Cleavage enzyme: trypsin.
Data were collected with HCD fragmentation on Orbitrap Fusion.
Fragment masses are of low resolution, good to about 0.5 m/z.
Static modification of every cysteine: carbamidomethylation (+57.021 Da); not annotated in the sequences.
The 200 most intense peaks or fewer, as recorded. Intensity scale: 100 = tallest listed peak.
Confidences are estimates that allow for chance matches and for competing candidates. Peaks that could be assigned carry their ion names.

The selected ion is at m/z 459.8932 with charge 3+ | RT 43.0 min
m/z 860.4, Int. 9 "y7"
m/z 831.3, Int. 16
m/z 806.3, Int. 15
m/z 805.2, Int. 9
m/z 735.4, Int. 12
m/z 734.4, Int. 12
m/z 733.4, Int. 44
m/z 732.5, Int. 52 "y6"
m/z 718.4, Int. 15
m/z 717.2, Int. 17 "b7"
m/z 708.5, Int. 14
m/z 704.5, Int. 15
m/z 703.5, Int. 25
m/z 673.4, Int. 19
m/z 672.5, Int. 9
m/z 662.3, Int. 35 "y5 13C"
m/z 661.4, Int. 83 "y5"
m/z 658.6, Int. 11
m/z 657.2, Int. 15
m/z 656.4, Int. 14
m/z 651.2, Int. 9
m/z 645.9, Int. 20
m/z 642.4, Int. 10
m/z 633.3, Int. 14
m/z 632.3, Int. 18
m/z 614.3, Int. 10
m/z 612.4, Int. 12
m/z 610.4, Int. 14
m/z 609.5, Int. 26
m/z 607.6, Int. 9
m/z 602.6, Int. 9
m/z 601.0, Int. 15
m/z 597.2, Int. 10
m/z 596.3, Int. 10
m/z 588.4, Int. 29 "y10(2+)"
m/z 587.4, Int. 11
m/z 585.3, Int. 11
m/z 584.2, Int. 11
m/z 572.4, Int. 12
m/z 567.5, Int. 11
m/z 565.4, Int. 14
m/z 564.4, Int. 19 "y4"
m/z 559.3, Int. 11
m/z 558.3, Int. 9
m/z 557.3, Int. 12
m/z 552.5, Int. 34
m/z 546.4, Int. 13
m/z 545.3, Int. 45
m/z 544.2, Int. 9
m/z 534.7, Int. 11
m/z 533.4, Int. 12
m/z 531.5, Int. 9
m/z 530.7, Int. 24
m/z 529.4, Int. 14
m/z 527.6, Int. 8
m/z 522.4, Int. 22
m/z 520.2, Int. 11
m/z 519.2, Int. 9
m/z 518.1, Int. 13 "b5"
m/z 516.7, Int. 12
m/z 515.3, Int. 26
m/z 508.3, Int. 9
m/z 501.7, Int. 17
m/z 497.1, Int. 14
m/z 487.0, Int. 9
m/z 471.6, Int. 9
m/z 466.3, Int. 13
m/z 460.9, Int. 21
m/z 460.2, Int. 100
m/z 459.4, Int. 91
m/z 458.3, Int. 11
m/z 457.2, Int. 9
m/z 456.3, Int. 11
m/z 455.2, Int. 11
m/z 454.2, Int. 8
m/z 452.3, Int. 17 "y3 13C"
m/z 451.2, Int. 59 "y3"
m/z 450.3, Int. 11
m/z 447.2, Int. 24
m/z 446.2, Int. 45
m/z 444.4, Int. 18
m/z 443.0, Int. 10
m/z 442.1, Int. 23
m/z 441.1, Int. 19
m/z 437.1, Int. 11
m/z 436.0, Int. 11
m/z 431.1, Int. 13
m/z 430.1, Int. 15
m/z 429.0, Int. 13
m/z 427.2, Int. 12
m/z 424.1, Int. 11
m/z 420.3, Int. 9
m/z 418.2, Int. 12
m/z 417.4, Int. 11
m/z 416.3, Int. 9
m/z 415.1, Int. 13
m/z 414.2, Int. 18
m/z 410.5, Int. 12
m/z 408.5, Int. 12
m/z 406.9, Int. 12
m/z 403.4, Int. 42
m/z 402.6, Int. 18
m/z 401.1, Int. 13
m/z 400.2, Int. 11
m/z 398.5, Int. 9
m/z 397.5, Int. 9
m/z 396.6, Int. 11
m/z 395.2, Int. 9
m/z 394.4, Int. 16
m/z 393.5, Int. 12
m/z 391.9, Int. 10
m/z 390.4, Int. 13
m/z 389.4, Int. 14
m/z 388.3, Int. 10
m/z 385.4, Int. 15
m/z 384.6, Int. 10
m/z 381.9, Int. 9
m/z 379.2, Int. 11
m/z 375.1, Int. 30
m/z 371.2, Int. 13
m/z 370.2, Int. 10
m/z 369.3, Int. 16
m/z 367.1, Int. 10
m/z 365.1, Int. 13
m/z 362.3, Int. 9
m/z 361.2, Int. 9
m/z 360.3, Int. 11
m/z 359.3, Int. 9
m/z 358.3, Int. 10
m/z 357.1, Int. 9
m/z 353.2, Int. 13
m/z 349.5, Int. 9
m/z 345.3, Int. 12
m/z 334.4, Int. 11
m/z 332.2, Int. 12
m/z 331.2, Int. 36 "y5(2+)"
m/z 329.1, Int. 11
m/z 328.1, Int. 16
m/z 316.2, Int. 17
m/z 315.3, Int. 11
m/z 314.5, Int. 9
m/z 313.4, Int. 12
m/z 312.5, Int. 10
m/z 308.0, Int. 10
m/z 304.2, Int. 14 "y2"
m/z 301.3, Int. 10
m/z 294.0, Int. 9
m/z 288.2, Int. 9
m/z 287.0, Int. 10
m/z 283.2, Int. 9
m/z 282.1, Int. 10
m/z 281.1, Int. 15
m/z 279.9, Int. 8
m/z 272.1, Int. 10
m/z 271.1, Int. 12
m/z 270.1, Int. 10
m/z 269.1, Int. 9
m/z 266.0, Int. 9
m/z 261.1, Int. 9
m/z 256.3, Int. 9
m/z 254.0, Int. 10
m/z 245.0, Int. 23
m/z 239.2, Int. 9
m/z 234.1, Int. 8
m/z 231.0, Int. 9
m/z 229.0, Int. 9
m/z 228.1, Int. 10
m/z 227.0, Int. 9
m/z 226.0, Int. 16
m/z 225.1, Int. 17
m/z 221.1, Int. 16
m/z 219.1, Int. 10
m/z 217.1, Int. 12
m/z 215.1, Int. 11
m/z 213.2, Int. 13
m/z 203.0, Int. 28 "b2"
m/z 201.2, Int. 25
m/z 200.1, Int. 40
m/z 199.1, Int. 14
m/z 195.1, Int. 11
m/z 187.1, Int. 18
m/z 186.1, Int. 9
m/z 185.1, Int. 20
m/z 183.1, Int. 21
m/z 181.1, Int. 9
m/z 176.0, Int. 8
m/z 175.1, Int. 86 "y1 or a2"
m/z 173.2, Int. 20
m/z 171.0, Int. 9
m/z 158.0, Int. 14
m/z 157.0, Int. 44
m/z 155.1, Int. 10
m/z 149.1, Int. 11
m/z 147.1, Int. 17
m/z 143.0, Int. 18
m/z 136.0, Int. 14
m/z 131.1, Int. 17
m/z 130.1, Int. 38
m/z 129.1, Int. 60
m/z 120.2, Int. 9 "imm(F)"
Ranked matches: {"SDDEAKAPLFER": 0.99}
Modifications: none; Calculated mass: 1376.6572 Da; Precursor error: +0.4 ppm; Share of listed intensity explained: 15%; Cleavages seen: 7 of 11; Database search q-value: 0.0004; Neutral mass: 1376.658 Da